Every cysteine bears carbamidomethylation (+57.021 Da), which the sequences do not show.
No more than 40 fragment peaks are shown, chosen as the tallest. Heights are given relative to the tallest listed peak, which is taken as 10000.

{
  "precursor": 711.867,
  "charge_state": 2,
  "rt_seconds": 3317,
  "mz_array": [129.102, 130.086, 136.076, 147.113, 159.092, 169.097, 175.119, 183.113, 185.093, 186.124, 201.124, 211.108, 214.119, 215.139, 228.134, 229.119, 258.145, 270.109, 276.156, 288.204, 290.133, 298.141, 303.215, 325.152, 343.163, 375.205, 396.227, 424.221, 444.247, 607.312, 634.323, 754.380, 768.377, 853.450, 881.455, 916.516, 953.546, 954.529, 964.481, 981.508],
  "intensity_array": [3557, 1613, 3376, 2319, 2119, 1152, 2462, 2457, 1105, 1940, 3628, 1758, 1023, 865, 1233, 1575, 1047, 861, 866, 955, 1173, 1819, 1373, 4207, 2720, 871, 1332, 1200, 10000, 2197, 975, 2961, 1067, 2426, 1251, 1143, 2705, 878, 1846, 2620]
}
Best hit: EVNVQVFYPAEK
Chance of being right: 99%
Other candidates: none close
PTMs: none; Chemical formula: C66H99N15O20; Intensity explained: 72%; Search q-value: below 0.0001; Organism: Zalophus californianus; Observed mass: 1421.719 Da
Ions assigned:
m/z 147.11: y1 +K
m/z 276.16: y2 +E
m/z 444.25: y4 +PA
m/z 607.31: y5 +Y
m/z 754.38: y6 +F
m/z 853.45: y7 +V
m/z 981.51: y8 +Q
m/z 229.12: b2 +EV
m/z 343.16: b3 +N
m/z 129.10: y1-H2O
m/z 130.09: y1-NH3
m/z 258.15: y2-H2O
m/z 964.48: y8-NH3
m/z 211.11: b2-H2O
m/z 325.15: b3-H2O
m/z 424.22: b4-H2O
m/z 201.12: a2
m/z 169.10: internal PA
m/z 186.12: internal VN-CO
m/z 214.12: internal VN
m/z 228.13: internal VQ
m/z 298.14: internal PAE
m/z 375.21: internal QVF
m/z 136.08: imm Y

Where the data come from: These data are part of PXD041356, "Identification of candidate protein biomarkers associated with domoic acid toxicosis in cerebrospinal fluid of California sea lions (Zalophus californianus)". The sample analysed here came from Zalophus californianus. Proteomics of cerebrospinal fluid from stranded California sea lions to find candidate biomarkers of domoic acid toxicosis. Animals were grouped as acute toxicosis (n=8), chronic toxicosis (n=19) or no toxicosis (n=13), with 40 post-mortem CSF samples analysed label-free. Experimental condition: material: cerebrospinal fluid; setting: stranded animals in rehabilitation, collected post-mortem. The digest was prepared with trypsin. Mass spectrometer: Orbitrap Fusion Lumos.